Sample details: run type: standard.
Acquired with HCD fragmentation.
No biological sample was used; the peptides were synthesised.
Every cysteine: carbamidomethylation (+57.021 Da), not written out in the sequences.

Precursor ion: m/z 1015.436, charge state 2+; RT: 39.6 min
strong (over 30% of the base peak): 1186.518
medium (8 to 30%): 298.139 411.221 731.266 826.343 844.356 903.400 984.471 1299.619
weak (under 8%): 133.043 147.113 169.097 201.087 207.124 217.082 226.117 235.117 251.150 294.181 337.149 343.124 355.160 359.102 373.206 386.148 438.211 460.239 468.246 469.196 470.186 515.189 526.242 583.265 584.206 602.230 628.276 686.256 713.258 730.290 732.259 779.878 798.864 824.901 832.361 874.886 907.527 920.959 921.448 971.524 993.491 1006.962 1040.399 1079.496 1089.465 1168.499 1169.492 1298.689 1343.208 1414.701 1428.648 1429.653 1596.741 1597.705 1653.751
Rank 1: DTCGPAELPGEANCTYFK
Match probability: 0.99
Also possible: nothing close
Backbone bonds with an ion: 11 of 17
Identified fragments:
y10: 1186.518
y11: 1299.619
b7: 731.266
int. PAE: 298.139
b8: 844.356
int. PAEL: 411.221
y7: 903.400
b8-H2O: 826.343
b7-H2O: 713.258
b3-H2O: 359.102
int. GPAE: 355.160
y9: 1089.465
y12 isotope: 1429.653
immonium C(cam): 133.043
y14: 1596.741
y10-NH3: 1169.492
y10-H2O: 1168.499
y14 2+: 798.864
y12: 1428.648
b6-H2O: 584.206
y2: 294.181
int. CGPA: 386.148
y6: 832.361
b6: 602.230
y1: 147.113
int. GPA: 226.117
y15: 1653.751
b2: 217.082
int. PA: 169.097
int. AE: 201.087